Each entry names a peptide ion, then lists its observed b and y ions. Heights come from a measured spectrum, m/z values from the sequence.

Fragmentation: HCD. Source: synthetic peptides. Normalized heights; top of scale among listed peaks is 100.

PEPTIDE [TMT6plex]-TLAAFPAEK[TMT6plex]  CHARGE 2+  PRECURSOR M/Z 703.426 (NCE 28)
331.218 | 19 [b1]
376.276 | 21 [y1]
444.302 | 24 [b2]
505.318 | 7 [y2]
515.339 | 35 [b3]
576.355 | 4 [y3]
586.376 | 43 [b4]
673.408 | 100 [y4]
733.445 | 70 [b5]
820.477 | 32 [y5]
891.514 | 20 [y6]
901.534 | 4 [b7]
962.551 | 23 [y7]
1030.577 | 11 [b8]
1075.635 | 15 [y8]

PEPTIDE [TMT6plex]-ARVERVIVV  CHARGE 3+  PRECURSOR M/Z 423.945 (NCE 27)
118.086 | 100 [y1]
217.155 | 80 [y2]
229.158 | 70 [b2++]
343.213 | 30 [b4++]
421.264 | 40 [b5++]
470.798 | 10 [b6++]
527.340 | 60 [b7++]
576.874 | 60 [b8++]
813.519 | 20 [y7]

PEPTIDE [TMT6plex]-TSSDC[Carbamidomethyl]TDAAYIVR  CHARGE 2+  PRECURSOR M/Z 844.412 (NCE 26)
175.119 | 40 [y1]
274.187 | 4 [y2]
331.218 | 28 [b1]
418.250 | 9 [b2]
505.282 | 7 [b3]
550.335 | 5 [y4]
620.309 | 60 [b4]
692.409 | 100 [y6]
780.340 | 4 [b5]
807.436 | 5 [y7]
881.387 | 3 [b6]
908.484 | 5 [y8]
996.414 | 74 [b7]
1067.451 | 8 [b8]
1068.514 | 43 [y9]
1138.488 | 23 [b9]
1183.541 | 7 [y10]
1270.573 | 10 [y11]
1301.552 | 16 [b10]
1357.605 | 20 [y12]
1414.636 | 11 [b11]
1513.704 | 14 [b12]

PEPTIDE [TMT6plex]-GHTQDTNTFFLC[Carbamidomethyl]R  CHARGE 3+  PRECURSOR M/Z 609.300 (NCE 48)
175.119 | 43 [y1]
212.629 | 44 [b2++]
263.153 | 17 [b3++]
287.192 | 74 [b1]
327.182 | 12 [b4++]
335.150 | 19 [y2]
384.696 | 19 [b5++]
424.251 | 100 [b2]
448.234 | 26 [y3]
492.241 | 3 [b7++]
525.298 | 23 [b3]
595.302 | 36 [y4]
653.357 | 6 [b4]
742.370 | 16 [y5]
768.384 | 10 [b5]
843.418 | 8 [y6]
957.461 | 4 [y7]

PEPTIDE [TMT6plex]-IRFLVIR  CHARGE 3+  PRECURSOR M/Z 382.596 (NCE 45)
175.119 | 100 [y1]
250.181 | 54 [b2++]
250.681 | 11 [y4++]
288.203 | 28 [y2]
323.716 | 13 [b3++]
324.216 | 4 [y5++]
343.254 | 31 [b1]
380.258 | 6 [b4++]
387.271 | 31 [y3]
402.266 | 2 [y6++]
499.355 | 2 [b2]
500.355 | 18 [y4]
646.424 | 3 [b3]
647.424 | 15 [y5]
759.508 | 3 [b4]